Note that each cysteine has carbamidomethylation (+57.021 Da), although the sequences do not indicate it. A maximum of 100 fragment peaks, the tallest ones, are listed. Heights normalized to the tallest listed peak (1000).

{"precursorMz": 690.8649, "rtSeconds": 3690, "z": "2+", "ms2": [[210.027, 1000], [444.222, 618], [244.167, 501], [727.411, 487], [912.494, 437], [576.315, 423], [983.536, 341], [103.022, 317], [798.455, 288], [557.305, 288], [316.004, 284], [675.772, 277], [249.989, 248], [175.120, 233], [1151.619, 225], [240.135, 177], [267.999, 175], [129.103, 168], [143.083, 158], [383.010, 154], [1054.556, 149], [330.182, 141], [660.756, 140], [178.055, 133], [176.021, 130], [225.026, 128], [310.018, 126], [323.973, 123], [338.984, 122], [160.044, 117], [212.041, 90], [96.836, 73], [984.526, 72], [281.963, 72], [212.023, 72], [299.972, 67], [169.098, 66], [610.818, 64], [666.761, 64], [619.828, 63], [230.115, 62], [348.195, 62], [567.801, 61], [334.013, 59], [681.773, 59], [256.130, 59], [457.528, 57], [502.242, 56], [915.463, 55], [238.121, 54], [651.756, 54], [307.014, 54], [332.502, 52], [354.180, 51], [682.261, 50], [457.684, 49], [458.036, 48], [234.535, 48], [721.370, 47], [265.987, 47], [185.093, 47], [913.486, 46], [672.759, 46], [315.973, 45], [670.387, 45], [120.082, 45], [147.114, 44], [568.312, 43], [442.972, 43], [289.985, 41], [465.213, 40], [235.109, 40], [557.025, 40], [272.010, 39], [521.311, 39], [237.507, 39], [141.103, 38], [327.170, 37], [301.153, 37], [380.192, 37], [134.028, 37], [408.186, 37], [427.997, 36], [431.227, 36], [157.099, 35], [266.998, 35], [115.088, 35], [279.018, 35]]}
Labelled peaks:
y1 +R 175.120
y4 +PGD 444.222
y5 +L 557.305
y6 +I 670.387
y7 +G 727.411
y8 +A 798.455
y9 +N 912.494
y10 +A 983.536
y11 +A 1054.556
y12 +P 1151.619
y12++ 576.315
y13++ +S 619.828
b2 +AA 143.083
b3 +S 230.115
b4 +P 327.170
y12-NH3++ 567.801
y13-H2O++ 610.818
b5-H2O 380.192
a2 115.088
int. ASP-H2O 238.121
int. PAA 240.135
int. ASP 256.130
int. PAAN 354.180
Leading candidate: AASPAANAGILPGDR
Reliability: 0.99
PTMs: none
Precursor error: -0.3 ppm
Bonds covered: 11 of 14
Precursor neutral mass: 1379.715 Da
Order not fixed by the main ion series: P12-D14

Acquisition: Enzyme used for proteolysis: trypsin. What were the spectra measured on? Q Exactive.